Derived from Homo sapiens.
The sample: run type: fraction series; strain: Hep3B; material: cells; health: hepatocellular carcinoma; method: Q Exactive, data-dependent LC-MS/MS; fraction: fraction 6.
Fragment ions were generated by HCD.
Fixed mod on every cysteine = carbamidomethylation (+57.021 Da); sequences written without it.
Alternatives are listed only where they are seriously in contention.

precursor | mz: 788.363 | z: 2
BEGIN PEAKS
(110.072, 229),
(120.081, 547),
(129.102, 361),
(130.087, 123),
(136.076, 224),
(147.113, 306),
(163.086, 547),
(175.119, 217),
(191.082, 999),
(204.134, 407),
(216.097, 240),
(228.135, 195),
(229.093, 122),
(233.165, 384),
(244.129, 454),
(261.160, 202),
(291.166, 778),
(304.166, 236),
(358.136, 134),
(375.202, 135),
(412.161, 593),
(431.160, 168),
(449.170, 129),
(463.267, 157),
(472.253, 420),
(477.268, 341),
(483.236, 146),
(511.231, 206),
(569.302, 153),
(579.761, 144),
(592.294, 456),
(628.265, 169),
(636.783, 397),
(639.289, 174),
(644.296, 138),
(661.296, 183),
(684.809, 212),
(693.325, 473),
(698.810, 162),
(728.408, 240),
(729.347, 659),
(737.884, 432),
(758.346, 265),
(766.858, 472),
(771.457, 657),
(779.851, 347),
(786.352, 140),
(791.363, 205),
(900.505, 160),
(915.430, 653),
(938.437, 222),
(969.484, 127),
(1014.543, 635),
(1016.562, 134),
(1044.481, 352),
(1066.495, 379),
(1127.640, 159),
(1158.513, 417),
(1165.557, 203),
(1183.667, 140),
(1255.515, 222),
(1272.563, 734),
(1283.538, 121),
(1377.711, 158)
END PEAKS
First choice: (+43.01)-FINNEWHDSVSGK (firm, 99%)
PTMs: carbamylation on the N-terminus
Species: Homo sapiens
Measured neutral mass: 1574.711 Da
Peak assignments:
- 147.113: y(1) +K
- 204.134: y(2) +G
- 291.166: y(3) +S
- 477.268: y(5) +SV
- 592.294: y(6) +D
- 729.347: y(7) +H
- 915.430: y(8) +W
- 1044.481: y(9) +E
- 1158.513: y(10) +N
- 579.761: y(10)^2+
- 1272.563: y(11) +N
- 636.783: y(11)^2+
- 693.325: y(12)^2+ +I
- 191.082: b(1) +(+43.01)-F
- 304.166: b(2) +I
- 661.296: b(5) +NNE
- 129.102: y(1)-18
- 130.087: y(1)-17
- 628.265: y(11)-17^2+
- 684.809: y(12)-17^2+
- 163.086: a(1)
- 779.851: p-17^2+
- 228.135: internal IN
- 229.093: internal NN
- 244.129: internal VSG
- 358.136: internal NNE
- 110.072: immonium H
- 120.081: immonium F